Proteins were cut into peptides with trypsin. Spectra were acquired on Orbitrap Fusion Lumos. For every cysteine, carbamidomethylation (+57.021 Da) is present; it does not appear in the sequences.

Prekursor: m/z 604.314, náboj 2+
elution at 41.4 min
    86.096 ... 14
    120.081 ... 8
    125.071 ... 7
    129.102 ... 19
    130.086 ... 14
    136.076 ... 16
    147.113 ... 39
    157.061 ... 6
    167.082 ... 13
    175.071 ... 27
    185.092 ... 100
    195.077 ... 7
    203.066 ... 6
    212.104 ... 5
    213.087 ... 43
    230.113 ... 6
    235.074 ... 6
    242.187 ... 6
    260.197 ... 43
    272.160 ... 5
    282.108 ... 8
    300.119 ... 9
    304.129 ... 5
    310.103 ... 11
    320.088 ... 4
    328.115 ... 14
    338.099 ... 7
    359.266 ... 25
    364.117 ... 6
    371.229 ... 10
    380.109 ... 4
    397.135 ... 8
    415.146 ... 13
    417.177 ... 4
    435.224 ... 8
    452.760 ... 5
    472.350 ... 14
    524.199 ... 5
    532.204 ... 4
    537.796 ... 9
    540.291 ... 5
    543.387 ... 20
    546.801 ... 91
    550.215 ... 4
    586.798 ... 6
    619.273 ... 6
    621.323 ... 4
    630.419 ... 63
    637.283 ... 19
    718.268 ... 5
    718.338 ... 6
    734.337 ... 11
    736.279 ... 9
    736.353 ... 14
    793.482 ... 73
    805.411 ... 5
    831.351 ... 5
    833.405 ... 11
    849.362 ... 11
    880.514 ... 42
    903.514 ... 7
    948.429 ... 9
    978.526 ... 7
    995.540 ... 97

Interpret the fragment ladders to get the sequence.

The 2+ precursor at m/z 604.314 corresponds to a neutral mass of 1206.613 Da.

y ions: C-terminus first, starting mass water plus a proton (19.018):
y1 147.113: +128.095 = K
y2 260.197: +113.084 = L/I
y3 359.266: +99.069 = V
y4 472.350: +113.084 = L/I
y5 543.387: +71.037 = A
y6 630.419: +87.032 = S
y7 793.482: +163.063 = Y
y8 880.514: +87.032 = S
y9 995.540: +115.026 = maybe D
End of the y ladder to MH+: 212.08 = a gap (could be D + P, in either order)

b series, read from the N-terminus, beginning at a proton (1.007):
b2 213.087: +212.080 = a gap (could be D + P, in either order)
b3 328.115: +115.028 = maybe D
b4 415.146: +87.031 = S
b ion 736.279: +321.133 = a stretch of undetermined residues
b ion 849.362: +113.083 = L/I
b ion 948.429: +99.067 = V
From the last b ion up to MH+ less water: 241.18 = a gap (could be K + L/I, in either order)

Reading, N- to C-terminus: [212.080][115.028]SYSALVLK (unresolved stretches are given as masses). L stands for leucine or isoleucine, which have the same mass.

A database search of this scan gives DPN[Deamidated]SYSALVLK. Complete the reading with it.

The gap of 212.080 is DP, calculated 212.080.
The gap of 115.028 is N[Deamidated], calculated 115.027.
The peptide's calculated mass is 1206.613 Da.

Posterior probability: 99%
Annotation: y1 +K (147.11), y2 +L (260.20), y3 +V (359.27), y4 +L (472.35), y5 +A (543.39), y6 +S (630.42), y7 +Y (793.48), y8 +S (880.51), y9 +N[Deamidated] (995.54), y10(2+) +P (546.80), b2 +DP (213.09), b3 +N[Deamidated] (328.12), b4 +S (415.15), b7 +YSA (736.28), b8 +L (849.36), b9 +V (948.43), y1-H2O (129.10), y1-NH3 (130.09), y2-H2O (242.19), y10-H2O(2+) (537.80), b2-H2O (195.08), b3-H2O (310.10), b4-H2O (397.14), b7-H2O (718.27), b8-H2O (831.35), a2 (185.09), a3 (300.12), internal N[Deamidated]S-CO (175.07), internal N[Deamidated]S (203.07), internal SAL (272.16), internal SALV (371.23), internal YSAL (435.22), internal PN[Deamidated]SYS (550.22), immonium L/I (86.10), immonium Y (136.08)